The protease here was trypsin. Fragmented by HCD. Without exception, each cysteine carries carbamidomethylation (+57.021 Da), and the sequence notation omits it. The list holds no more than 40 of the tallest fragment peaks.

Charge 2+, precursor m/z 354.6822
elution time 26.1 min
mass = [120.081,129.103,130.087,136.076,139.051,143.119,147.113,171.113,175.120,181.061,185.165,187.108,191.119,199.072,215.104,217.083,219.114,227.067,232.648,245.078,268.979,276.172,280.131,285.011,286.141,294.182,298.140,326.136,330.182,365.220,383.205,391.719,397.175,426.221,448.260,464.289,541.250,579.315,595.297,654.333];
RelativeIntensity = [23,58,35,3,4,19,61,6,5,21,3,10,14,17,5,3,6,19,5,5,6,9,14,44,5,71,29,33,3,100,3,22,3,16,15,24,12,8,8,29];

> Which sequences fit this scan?
EDVAFK
Estimated confidence: 99%

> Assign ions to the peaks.
120.081 → F immonium
129.103 → y1-H2O
130.087 → y1-NH3
143.119 → VA-CO internal
147.113 → y1
171.113 → VA internal
187.108 → DV-CO internal
191.119 → AF-CO internal
215.104 → DV internal
217.083 → a2
219.114 → AF internal
227.067 → b2-H2O
232.648 → y4(2+)
245.078 → b2
276.172 → y2-H2O
286.141 → DVA internal
294.182 → y2
326.136 → b3-H2O
365.220 → y3
397.175 → b4-H2O
464.289 → y4
579.315 → y5

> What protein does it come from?
Malate dehydrogenase, cytoplasmic (MDH1, P40925), residues 74 to 79.